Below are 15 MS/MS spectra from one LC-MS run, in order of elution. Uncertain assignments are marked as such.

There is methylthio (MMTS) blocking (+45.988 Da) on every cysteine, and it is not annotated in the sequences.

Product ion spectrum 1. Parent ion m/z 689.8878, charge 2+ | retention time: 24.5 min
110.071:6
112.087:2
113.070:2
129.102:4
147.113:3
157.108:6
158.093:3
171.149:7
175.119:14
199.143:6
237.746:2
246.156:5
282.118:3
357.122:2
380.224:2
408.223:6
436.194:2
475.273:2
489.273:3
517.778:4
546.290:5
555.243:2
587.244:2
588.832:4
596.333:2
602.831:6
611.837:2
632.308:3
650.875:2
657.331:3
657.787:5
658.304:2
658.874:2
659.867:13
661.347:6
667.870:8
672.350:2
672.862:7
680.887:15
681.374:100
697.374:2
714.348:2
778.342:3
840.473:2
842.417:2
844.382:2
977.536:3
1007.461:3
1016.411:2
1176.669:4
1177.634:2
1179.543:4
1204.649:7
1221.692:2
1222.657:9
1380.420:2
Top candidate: RGLQQVTGHGGLR
Estimated confidence: 85%
Other possibilities: another sequence or form [15%]
Theoretical neutral mass: 1377.7589 Da
Share of listed intensity explained: 60%
Neutral mass: 1377.761 Da
Order not fixed by the main ion series: G2-V6
Identified fragments: 681.374 p-NH3++ | 680.887 p-H2O++ | 175.119 y(1) | 1222.657 y(12) | 1204.649 b(12) | 602.831 b(12)++ | 110.071 imm H | 157.108 y(1)-H2O | 546.290 b(11)++ | 517.778 b(10)++ | 1176.669 a(12) | 977.536 b(9) | 158.093 y(1)-NH3 | 489.273 b(9)++ | 840.473 b(8) | 697.374 y(7) | 611.837 y(12)++ | 596.333 y(6) | 112.087 imm R-NH3

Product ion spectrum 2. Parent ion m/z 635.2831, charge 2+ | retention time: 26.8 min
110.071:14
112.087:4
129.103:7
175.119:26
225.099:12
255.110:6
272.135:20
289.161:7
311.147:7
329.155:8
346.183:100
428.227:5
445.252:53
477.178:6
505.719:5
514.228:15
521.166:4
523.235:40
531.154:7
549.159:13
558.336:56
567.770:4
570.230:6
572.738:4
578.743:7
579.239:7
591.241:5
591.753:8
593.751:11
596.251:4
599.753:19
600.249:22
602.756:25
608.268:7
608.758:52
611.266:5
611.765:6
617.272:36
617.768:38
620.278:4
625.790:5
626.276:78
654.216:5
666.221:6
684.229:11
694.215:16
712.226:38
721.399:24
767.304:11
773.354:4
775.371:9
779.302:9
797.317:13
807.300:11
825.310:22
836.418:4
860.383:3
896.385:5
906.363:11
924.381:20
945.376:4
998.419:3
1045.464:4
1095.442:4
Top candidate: unidentified
Neutral mass: 1268.552 Da

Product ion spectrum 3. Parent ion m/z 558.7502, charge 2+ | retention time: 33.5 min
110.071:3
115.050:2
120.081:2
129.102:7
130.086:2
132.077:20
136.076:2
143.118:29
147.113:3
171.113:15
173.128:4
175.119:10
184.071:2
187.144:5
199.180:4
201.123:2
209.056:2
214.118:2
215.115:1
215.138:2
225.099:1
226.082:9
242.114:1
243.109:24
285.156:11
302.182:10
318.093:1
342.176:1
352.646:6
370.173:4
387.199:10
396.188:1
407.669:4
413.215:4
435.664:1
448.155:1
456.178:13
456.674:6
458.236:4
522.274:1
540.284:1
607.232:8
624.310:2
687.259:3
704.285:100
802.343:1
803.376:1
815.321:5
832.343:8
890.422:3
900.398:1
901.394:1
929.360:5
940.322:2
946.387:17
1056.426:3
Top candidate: AVNQPCAPDR
Estimated confidence: 99%
Other possibilities: none in contention
Theoretical neutral mass: 1115.4852 Da
Share of listed intensity explained: 69%
Neutral mass: 1115.486 Da
Order not fixed by the main ion series: A1-V2, P8-D9
Identified fragments: 704.285 y(6) | 143.118 a(2) | 243.109 internal NQ | 946.387 y(8) | 171.113 b(2) | 285.156 b(3) | 175.119 y(1) | 387.199 y(3) | 832.343 y(7) | 607.232 y(5) | 352.646 y(6)++ | 815.321 y(7)-NH3 | 929.360 y(8)-NH3 | 458.236 y(4) | 370.173 y(3)-NH3 | 407.669 y(7)-H2O++ | 413.215 b(4) | 687.259 y(6)-NH3 | 214.118 internal VN | 396.188 b(4)-NH3 | 215.115 internal NQ-CO | 318.093 internal PCA | 342.176 internal VNQ

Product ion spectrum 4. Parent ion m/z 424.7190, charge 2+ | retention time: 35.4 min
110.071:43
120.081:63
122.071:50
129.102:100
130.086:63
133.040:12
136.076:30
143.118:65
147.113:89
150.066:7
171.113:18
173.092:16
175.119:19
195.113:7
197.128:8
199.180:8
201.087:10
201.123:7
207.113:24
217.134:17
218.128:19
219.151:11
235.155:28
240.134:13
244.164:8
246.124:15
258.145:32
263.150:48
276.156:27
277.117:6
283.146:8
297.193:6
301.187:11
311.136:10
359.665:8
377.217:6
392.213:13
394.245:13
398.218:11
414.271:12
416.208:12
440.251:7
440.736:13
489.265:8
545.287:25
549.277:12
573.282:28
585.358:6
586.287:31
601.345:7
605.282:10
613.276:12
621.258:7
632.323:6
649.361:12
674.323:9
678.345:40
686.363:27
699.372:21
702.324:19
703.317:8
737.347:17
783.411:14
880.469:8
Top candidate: unidentified
Neutral mass: 847.423 Da

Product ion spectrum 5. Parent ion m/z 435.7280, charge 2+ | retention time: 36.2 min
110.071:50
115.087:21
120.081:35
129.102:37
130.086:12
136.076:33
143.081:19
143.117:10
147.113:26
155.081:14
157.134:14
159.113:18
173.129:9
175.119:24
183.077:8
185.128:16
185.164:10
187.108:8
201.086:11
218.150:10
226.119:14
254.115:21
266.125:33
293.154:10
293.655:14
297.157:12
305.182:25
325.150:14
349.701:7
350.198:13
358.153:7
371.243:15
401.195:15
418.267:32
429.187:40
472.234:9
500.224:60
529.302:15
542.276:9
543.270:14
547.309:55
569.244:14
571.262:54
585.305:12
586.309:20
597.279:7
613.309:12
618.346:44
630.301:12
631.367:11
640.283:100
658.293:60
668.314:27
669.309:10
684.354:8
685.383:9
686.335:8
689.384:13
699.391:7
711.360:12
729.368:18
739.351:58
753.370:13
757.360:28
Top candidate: IVSGSHDR
Estimated confidence: 60%
Other possibilities: another sequence or form [40%]
Neutral mass: 869.441 Da
Identified fragments: 640.283 y(6)-H2O | 658.293 y(6) | 739.351 y(7)-H2O | 571.262 y(5) | 110.071 imm H | 757.360 y(7) | 175.119 y(1) | 185.164 a(2)

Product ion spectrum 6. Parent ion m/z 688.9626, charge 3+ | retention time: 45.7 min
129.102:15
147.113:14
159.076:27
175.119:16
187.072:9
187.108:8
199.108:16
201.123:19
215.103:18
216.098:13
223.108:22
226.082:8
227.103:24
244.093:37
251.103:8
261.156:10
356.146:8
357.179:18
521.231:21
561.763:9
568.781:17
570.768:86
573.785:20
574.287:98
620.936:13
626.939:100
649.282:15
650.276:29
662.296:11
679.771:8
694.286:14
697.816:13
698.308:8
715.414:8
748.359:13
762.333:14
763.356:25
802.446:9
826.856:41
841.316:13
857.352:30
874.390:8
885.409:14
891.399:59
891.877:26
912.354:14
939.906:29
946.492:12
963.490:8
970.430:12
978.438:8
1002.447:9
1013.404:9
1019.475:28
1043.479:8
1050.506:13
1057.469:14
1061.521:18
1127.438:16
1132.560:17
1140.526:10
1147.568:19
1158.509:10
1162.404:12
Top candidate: DAPEEEAMESSVREDENK
Estimated confidence: 90%
Other possibilities: none in contention
Theoretical neutral mass: 2063.8590 Da
Share of listed intensity explained: 22%
Neutral mass: 2063.866 Da
Order not fixed by the main ion series: D1-A2, P3-E4, M8-E16
Identified fragments: 626.939 y(16)+++ | 826.856 y(14)++ | 939.906 y(16)++ | 159.076 a(2) | 129.102 y(1)-H2O | 762.333 y(13)++ | 147.113 y(1) | 697.816 y(12)++ | 662.296 y(11)++ | 261.156 y(2) | 187.072 b(2)
Another precursor seems to contribute: ACTSLYSEEDSK (2+, m/z 689.78): 694.286 y(6) | 857.352 y(7) | 970.430 y(8) | 1057.469 y(9) | 1158.509 y(10)

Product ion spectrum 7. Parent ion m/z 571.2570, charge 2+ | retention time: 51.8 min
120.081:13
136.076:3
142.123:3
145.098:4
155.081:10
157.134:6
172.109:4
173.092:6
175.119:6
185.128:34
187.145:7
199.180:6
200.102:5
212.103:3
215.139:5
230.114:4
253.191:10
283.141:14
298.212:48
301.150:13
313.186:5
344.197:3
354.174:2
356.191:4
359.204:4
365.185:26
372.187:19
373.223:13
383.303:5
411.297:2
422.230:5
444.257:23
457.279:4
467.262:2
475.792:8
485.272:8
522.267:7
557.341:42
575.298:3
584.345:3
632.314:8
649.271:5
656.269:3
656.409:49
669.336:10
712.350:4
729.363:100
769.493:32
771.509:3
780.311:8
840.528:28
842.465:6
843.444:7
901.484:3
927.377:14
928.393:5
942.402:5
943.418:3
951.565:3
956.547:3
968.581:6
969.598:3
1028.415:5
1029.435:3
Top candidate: LTFMEEEDK
Estimated confidence: 90%
Other possibilities: none in contention
Theoretical neutral mass: 1140.5009 Da
Share of listed intensity explained: 9%
Neutral mass: 1140.499 Da
Order not fixed by the main ion series: E5-K9
Identified fragments: 927.377 y(7) | 120.081 imm F | 780.311 y(6) | 187.145 a(2) | 215.139 b(2) | 649.271 y(5) | 1028.415 y(8) | 344.197 b(3)-H2O
Another precursor seems to contribute: ATQALVLAPTR (2+, m/z 570.84): 173.092 b(2) | 175.119 y(1) | 301.150 b(3) | 372.187 b(4) | 373.223 y(3) | 444.257 y(4) | 485.272 b(5) | 557.341 y(5) | 584.345 b(6) | 656.409 y(6) | 769.493 y(7) | 840.528 y(8)

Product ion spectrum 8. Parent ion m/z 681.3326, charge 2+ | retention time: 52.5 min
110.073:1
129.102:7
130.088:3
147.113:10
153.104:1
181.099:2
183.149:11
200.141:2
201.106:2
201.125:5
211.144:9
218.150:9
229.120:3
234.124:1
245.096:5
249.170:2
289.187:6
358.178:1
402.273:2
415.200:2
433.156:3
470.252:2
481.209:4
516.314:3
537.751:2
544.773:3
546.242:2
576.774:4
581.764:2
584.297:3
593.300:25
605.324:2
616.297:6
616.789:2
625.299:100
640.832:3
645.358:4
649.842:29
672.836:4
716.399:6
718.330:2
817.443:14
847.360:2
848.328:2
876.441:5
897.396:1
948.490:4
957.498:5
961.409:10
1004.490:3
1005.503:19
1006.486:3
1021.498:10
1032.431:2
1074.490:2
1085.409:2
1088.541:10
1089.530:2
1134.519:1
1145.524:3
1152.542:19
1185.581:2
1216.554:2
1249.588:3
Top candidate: DLEQGDVSETIR
Estimated confidence: 55%
Other possibilities: another sequence or form [45%]
Neutral mass: 1360.651 Da
Identified fragments: 201.125 a(2) | 876.441 y(8) | 1004.490 y(9) | 229.120 b(2) | 605.324 y(5)

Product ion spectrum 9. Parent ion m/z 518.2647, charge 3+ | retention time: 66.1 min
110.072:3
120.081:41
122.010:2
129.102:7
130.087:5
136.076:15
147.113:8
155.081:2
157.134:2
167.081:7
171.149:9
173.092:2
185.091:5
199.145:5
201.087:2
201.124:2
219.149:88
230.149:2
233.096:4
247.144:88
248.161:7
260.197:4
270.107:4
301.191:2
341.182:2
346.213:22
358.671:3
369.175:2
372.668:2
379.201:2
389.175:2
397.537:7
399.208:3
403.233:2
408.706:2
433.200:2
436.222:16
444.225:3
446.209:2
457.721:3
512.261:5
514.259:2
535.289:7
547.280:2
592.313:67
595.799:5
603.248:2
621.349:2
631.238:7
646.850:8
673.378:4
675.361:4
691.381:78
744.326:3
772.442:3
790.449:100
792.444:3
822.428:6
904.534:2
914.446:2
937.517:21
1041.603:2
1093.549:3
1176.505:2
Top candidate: EMGGHHIVALCVLK
Estimated confidence: 90%
Other possibilities: none in contention
Theoretical neutral mass: 1551.7724 Da
Share of listed intensity explained: 10%
Neutral mass: 1551.772 Da
Order not fixed by the main ion series: E1-M2, G3-H5, I7-A9, L10-V12
Identified fragments: 646.850 y(12)++ | 147.113 y(1) | 631.238 b(6)-H2O | 129.102 y(1)-H2O | 130.087 y(1)-NH3 | 512.261 p-H2O+++ | 675.361 y(6)-NH3 | 260.197 y(2) | 233.096 a(2) | 457.721 b(9)-H2O++ | 110.072 imm H | 744.326 b(7)-H2O | 621.349 y(5) | 1176.505 b(11)-H2O | 914.446 b(9)-H2O | 1041.603 y(9) | 514.259 b(10)-H2O++ | 904.534 y(8) | 372.668 b(7)-H2O++
Another precursor seems to contribute: VFVVGVGMTK (2+, m/z 518.80): 247.144 b(2) | 248.161 y(2) | 346.213 b(3) | 379.201 y(3) | 436.222 y(4) | 535.289 y(5) | 592.313 y(6) | 691.381 y(7) | 790.449 y(8) | 937.517 y(9)

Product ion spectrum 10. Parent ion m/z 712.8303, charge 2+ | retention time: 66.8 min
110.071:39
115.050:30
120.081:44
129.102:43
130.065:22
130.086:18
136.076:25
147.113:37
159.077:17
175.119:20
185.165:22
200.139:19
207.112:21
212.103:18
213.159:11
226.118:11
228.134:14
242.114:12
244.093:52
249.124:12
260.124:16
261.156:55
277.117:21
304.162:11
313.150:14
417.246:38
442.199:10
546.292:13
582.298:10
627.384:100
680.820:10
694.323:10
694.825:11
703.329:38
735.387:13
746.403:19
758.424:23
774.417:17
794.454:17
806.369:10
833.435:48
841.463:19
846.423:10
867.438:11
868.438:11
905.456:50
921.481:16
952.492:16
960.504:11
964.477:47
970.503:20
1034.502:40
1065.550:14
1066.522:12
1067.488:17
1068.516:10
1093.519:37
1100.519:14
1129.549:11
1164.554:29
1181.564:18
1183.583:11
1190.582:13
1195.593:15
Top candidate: GGEFEMM[+15.9949]PLGVNK
Estimated confidence: 55%
Other possibilities: GGEFEM[+15.9949]MPLGVNK [45%]
The doubt is over which residue is modified.
Neutral mass: 1423.646 Da
Identified fragments (best match): 627.384 y(6) | 261.156 y(2) | 244.093 b(3) | 905.456 y(8) | 120.081 imm F | 129.102 y(1)-H2O | 1034.502 y(9) | 417.246 y(4) | 147.113 y(1) | 115.050 b(2) | 970.503 y(9)-CH4SO | 841.463 y(8)-CH4SO | 130.086 y(1)-NH3 | 1181.564 y(10) | 774.417 y(7)

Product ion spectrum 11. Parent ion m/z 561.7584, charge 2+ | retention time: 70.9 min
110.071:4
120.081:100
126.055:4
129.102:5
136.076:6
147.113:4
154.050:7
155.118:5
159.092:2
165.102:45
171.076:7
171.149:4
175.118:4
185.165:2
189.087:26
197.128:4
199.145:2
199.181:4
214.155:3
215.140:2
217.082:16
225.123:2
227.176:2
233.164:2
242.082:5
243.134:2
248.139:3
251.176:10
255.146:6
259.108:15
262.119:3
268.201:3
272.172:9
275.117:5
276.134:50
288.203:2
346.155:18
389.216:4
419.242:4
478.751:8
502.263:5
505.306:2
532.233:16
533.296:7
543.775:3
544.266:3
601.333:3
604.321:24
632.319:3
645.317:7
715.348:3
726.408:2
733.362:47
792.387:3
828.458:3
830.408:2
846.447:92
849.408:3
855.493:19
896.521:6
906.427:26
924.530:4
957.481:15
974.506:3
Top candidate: no reliable match
Neutral mass: 1121.502 Da
Several fragments fit a peptide of similar m/z: FQIEANFPR (2+, m/z 561.29): 175.118 y(1) | 272.172 y(2) | 276.134 b(2) | 389.216 b(3) | 419.242 y(3) | 604.321 y(5) | 733.362 y(6) | 846.447 y(7) | 974.506 y(8)

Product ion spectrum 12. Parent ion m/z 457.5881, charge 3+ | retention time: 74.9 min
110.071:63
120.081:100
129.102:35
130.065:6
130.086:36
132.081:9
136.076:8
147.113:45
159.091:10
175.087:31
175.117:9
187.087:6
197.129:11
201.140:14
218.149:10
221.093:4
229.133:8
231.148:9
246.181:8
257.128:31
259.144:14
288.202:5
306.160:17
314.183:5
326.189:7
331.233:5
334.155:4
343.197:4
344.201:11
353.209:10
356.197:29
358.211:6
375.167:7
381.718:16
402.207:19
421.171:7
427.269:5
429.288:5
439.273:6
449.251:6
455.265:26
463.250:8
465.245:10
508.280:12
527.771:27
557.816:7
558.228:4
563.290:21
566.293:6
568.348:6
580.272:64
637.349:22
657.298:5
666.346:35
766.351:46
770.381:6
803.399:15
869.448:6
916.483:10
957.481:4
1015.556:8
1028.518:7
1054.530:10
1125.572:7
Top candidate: QQVAKENQQVAK
Estimated confidence: 35%
Other possibilities: another sequence or form [65%]
Neutral mass: 1369.742 Da
Identified fragments: 147.113 y(1) | 130.086 y(1)-NH3 | 666.346 b(6)-H2O | 129.102 y(1)-H2O | 257.128 b(2) | 356.197 b(3) | 527.771 b(9)++ | 508.280 y(9)++ | 1054.530 b(9) | 218.149 y(2) | 229.133 a(2) | 1015.556 y(9) | 557.816 y(10)++ | 427.269 y(4)-H2O

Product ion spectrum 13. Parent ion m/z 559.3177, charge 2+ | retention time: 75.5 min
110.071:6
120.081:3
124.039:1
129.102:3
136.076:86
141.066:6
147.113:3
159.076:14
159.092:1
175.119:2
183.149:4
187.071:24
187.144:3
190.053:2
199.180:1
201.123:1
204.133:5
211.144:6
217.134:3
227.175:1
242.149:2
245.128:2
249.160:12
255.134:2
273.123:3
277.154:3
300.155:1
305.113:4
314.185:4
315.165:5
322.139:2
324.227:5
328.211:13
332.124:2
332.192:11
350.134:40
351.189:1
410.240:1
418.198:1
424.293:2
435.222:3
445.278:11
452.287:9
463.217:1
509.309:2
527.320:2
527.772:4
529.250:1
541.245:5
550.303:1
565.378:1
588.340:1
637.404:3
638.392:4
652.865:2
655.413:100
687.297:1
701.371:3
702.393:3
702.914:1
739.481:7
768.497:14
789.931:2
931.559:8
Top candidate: GEYLPLLQGK
Estimated confidence: 99%
Other possibilities: none in contention
Theoretical neutral mass: 1116.6179 Da
Share of listed intensity explained: 83%
Neutral mass: 1116.621 Da
Order not fixed by the main ion series: G1-E2, P5-L6
Identified fragments: 655.413 y(6) | 136.076 imm Y | 350.134 b(3) | 187.071 b(2) | 768.497 y(7) | 159.076 a(2) | 328.211 y(6)++ | 249.160 internal YL-CO | 445.278 y(4) | 332.192 y(3) | 452.287 internal PLLQ | 931.559 y(8) | 211.144 internal LP | 204.133 y(2) | 315.165 y(3)-NH3 | 324.227 internal LPL | 314.185 y(3)-H2O | 638.392 y(6)-NH3 | 183.149 internal LP-CO | 277.154 internal YL | 129.102 y(1)-H2O | 147.113 y(1) | 435.222 a(4) | 322.139 a(3) | 242.149 internal LQ | 509.309 internal PLLQG | 332.124 b(3)-H2O | 463.217 b(4) | 199.180 internal LL-CO | 227.175 internal LL

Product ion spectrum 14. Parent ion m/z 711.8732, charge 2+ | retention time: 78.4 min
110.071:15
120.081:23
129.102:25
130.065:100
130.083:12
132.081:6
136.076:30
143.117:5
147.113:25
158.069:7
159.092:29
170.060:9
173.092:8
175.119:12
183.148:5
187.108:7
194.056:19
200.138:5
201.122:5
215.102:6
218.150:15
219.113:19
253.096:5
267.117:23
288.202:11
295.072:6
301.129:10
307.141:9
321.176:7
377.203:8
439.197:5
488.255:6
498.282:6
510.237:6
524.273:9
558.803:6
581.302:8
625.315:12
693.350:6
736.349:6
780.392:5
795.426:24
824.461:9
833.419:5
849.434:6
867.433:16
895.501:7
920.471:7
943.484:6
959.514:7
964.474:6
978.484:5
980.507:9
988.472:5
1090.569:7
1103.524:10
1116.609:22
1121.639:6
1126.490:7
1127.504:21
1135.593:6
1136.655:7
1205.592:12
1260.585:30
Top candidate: [-17.0265]-QMLTAAHALAVDAK
Estimated confidence: 99%
Other possibilities: none in contention
Theoretical neutral mass: 1421.7337 Da
Share of listed intensity explained: 19%
Neutral mass: 1421.732 Da
Order not fixed by the main ion series: Q1-A5, A8-L9, A10-V11
Identified fragments: 147.113 y(1) | 129.102 y(1)-H2O | 110.071 imm H | 218.150 y(2) | 1205.592 b(12) | 824.461 y(8) | 920.471 b(9) | 1090.569 b(11) | 895.501 y(9) | 510.237 b(5)-H2O | 736.349 b(7) | 439.197 b(4)-H2O | 201.122 y(2)-NH3 | 200.138 y(2)-H2O

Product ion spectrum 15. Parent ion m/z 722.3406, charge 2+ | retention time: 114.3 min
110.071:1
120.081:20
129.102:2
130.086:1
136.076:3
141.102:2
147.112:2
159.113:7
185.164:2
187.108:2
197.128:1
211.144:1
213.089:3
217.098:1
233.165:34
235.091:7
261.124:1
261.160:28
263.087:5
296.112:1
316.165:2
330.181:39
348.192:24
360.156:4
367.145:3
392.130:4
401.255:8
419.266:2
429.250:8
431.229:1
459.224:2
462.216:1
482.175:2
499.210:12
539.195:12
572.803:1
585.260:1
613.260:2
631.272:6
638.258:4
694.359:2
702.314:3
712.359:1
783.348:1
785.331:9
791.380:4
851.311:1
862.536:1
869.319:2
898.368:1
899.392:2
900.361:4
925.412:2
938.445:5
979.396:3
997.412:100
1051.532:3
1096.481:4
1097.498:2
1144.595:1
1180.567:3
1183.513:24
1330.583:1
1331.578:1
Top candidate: LFSVPDFVGDACK
Estimated confidence: 99%
Other possibilities: none in contention
Theoretical neutral mass: 1442.6574 Da
Share of listed intensity explained: 82%
Neutral mass: 1442.667 Da
Order not fixed by the main ion series: none
Identified fragments: 997.412 y(9) | 330.181 b(3)-H2O | 233.165 a(2) | 261.160 b(2) | 1183.513 y(11) | 348.192 b(3) | 120.081 imm F | 539.195 y(5) | 499.210 y(9)++ | 785.331 y(7) | 429.250 b(4)-H2O | 159.113 internal SV-CO | 631.272 internal PDFVGD | 638.258 y(6) | 1096.481 y(10) | 900.361 y(8) | 360.156 internal PDF | 367.145 y(3) | 213.089 internal PD | 979.396 y(9)-H2O | 129.102 y(1)-H2O | 459.224 internal VPDF | 482.175 y(4) | 147.112 y(1) | 187.108 internal SV | 1331.578 y(12) iso1 | 431.229 internal FSVP | 296.112 y(2) | 197.128 internal VP | 1330.583 y(12) | 130.086 y(1)-NH3

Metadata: Biological source: Rattus norvegicus. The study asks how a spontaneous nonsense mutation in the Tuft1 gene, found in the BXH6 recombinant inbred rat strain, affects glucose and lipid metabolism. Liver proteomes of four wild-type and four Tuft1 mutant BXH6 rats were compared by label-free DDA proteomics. Sample conditions: strain: BXH6 recombinant inbred; material: liver; genotype: wild type. Protease used: trypsin. Instrument: Orbitrap Exploris 480; fragmentation: HCD.